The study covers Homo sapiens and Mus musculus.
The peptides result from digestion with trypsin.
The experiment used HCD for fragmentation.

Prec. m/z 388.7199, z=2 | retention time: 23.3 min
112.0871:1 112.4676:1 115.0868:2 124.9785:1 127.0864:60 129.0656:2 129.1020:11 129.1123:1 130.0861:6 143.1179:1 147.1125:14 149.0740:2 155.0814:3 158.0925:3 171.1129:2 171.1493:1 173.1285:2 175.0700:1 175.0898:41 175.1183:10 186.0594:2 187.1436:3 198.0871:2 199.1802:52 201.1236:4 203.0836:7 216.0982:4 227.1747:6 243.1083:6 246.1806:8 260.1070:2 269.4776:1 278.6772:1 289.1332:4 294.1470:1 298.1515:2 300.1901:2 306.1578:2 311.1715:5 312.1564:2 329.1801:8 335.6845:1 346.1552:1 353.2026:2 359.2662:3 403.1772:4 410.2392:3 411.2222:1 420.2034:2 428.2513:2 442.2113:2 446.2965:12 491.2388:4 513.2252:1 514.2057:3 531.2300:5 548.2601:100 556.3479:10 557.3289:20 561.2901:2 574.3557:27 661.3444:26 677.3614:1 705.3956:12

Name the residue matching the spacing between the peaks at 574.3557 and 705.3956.
The gap comes to 131.0399. The residue that fits is methionine (M), residue mass 131.0405.

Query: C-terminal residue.
K (lysine).

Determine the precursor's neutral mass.
First m/z − 1.00728, then × 2: 775.425 Da.

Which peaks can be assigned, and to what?
m/z 129.1020: y1-H2O
m/z 130.0861: y1-NH3
m/z 147.1125: y1
m/z 175.0898: a2
m/z 203.0836: b2
m/z 246.1806: y2
m/z 278.6772: y5-H2O^2
m/z 300.1901: internal SLV
m/z 311.1715: internal QSL-H2O
m/z 329.1801: internal QSL
m/z 353.2026: y6^2
m/z 359.2662: y3
m/z 428.2513: internal QSLV
m/z 446.2965: y4
m/z 556.3479: y5-H2O
m/z 557.3289: y5-NH3
m/z 574.3557: y5
m/z 705.3956: y6

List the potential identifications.
AMQSLVK
Est. probability: 99%
Another precursor seems to contribute: IIGANMR, 2+, precursor 387.72. Ions: y1 175.1183, b2 227.1747, y2 306.1578, y3 420.2034, y4 491.2388, y5 548.2601, y6 661.3444